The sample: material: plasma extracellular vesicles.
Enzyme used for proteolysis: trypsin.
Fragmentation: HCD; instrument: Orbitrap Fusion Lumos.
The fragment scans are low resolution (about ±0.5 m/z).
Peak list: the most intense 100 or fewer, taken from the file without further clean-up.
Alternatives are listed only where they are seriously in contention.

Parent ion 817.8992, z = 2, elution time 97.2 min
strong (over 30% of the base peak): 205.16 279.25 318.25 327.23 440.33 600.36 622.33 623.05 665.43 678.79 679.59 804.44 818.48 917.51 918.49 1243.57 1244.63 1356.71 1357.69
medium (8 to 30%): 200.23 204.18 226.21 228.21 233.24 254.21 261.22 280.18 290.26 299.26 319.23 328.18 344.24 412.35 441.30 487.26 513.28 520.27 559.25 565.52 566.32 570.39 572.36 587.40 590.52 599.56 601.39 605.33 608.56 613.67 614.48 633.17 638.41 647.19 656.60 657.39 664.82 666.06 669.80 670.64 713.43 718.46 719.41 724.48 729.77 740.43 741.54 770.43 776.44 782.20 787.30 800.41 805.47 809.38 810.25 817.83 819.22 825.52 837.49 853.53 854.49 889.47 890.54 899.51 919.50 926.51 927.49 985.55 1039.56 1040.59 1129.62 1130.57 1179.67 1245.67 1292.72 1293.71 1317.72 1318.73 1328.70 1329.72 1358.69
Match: M(ox)GLSDFHIPDNLFL, probability 0.99
PTMs: oxidation on M1
Monoisotopic mass: 1633.7810 Da
Error: +1.7 ppm
Share of listed intensity explained: 34%
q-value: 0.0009
Measured neutral mass: 1633.784 Da
Termini: one end was not made by the enzyme
Ions assigned:
ion	m/z
b_2	205.16
y_2-18	261.22
y_2	279.25
a_3	290.26
b_3	318.25
b_5	520.27
b_11^2+	622.33
y_6	718.46
y_6 M+1	719.41
b_7	804.44
b_7 M+1	805.47
b_8-18	899.51
b_8	917.51
b_8 M+1	918.49
b_10	1129.62
b_11	1243.57
b_11 M+1	1244.63
y_11	1317.72
y_11 M+1	1318.73
b_12	1356.71